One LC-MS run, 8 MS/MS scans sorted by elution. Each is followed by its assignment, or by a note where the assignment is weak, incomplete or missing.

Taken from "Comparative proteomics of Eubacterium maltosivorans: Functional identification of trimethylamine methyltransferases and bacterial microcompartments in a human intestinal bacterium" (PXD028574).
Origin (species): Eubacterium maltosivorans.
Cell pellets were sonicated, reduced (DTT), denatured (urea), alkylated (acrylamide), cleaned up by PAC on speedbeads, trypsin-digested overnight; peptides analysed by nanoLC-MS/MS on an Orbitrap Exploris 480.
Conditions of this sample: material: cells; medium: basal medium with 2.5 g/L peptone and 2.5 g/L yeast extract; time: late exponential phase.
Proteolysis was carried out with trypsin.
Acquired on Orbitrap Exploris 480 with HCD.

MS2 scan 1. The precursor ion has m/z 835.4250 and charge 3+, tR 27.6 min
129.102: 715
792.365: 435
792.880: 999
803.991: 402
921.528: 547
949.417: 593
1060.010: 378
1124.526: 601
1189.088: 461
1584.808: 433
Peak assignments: {"129.102": "b2^2", "792.365": "y14^2", "921.528": "b8", "949.417": "y8", "1060.010": "y19^2", "1124.526": "y20^2"}
Peptide candidates:
  KKEVDAIHPGYGFLSENPEFAR (low)

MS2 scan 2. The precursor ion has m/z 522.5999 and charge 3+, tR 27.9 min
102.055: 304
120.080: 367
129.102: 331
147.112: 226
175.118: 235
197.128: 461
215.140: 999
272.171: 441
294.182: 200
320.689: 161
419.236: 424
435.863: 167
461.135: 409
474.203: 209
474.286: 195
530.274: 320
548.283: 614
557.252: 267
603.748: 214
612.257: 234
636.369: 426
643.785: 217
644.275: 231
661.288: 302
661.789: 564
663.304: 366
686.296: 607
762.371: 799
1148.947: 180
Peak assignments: {"102.055": "imm E", "120.080": "imm F", "129.102": "y1-H2O", "147.112": "y1", "294.182": "y2", "557.252": "b5", "636.369": "y6", "686.296": "b6"}
Peptide candidates:
  KPSDEEPFSALAFK (fairly high)

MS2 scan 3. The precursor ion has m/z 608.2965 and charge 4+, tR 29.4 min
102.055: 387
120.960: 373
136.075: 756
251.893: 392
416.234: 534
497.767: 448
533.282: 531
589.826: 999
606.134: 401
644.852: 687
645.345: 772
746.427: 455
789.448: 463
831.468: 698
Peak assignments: {"102.055": "imm E", "136.075": "imm Y", "416.234": "y7^2", "497.767": "y8^2", "533.282": "y9^2", "589.826": "y10^2", "644.852": "y11-H2O^2", "645.345": "y11-NH3^2", "831.468": "y7"}
Peptide candidates:
  NM(+15.99)DVDGYEAIQLAYGDVKEKR (low)

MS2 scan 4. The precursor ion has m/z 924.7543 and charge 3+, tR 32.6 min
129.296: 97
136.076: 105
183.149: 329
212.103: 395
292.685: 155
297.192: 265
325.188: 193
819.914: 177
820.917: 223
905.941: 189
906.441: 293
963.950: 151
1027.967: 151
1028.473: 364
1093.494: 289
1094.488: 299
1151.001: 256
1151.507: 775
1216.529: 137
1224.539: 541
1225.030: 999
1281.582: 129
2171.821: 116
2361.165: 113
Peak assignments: {"212.103": "b3", "292.685": "y5^2", "297.192": "a4", "325.188": "b4", "819.914": "y15^2", "905.941": "y17^2", "906.441": "y17^2 isotope", "1027.967": "y19^2", "1028.473": "y19^2 isotope", "1093.494": "y20^2", "1151.001": "y21^2", "1224.539": "y22^2"}
Peptide candidates:
  GGPIFDMEDGDMEIGMGIHGEPGVRR (fairly high)

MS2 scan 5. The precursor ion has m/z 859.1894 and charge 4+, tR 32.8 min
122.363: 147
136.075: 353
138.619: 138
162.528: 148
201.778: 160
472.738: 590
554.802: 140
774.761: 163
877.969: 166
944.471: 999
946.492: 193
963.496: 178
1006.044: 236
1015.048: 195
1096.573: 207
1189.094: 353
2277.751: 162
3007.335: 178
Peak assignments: {"136.075": "imm Y", "472.738": "y9^2", "877.969": "b16^2", "944.471": "y9", "1096.573": "y11-H2O", "1189.094": "b22^2"}
Peptide candidates:
  KIVLTSEQIEGDADRVSVSYEGLPDDLSVGNK (low)

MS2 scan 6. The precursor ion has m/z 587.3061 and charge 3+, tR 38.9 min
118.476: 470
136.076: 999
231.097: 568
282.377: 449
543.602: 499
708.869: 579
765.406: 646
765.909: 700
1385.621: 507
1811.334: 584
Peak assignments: {"231.097": "b2", "708.869": "y12^2", "765.406": "y13^2", "765.909": "y13^2 isotope"}
Peptide candidates:
  TEIDLIGIAEEMNRR (low)

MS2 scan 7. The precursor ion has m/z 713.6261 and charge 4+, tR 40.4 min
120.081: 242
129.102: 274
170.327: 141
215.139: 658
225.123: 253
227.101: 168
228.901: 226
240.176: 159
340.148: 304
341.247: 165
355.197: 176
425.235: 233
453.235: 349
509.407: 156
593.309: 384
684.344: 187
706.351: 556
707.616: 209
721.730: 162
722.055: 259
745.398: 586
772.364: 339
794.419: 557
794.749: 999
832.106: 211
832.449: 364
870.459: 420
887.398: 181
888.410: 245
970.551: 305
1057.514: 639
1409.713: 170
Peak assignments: {"120.081": "imm F", "215.139": "a2", "225.123": "b2-H2O", "340.148": "b3-H2O", "355.197": "internal PEK", "453.235": "b4-H2O", "593.309": "y9^2", "706.351": "y11^2", "721.730": "y18^3", "745.398": "y19^3", "772.364": "y5", "794.419": "y20^3", "794.749": "y20^3 isotope", "832.106": "y21^3", "870.459": "y22^3", "887.398": "y6", "1057.514": "y8"}
Peptide candidates:
  ELDLFANVRPVSVPEKGIDWTFYR (fairly high)

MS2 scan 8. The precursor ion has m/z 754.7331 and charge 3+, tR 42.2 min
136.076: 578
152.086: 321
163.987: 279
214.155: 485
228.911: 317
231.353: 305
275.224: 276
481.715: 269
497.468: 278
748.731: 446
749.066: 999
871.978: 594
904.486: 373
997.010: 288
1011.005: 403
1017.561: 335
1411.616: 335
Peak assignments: {"136.076": "imm Y", "214.155": "a2", "748.731": "precursor-H2O^3", "749.066": "precursor-NH3^3", "871.978": "y17^2", "904.486": "y9", "1017.561": "y10"}
Peptide candidates:
  QIDYEAELAVIIGKEGSDIAK (low)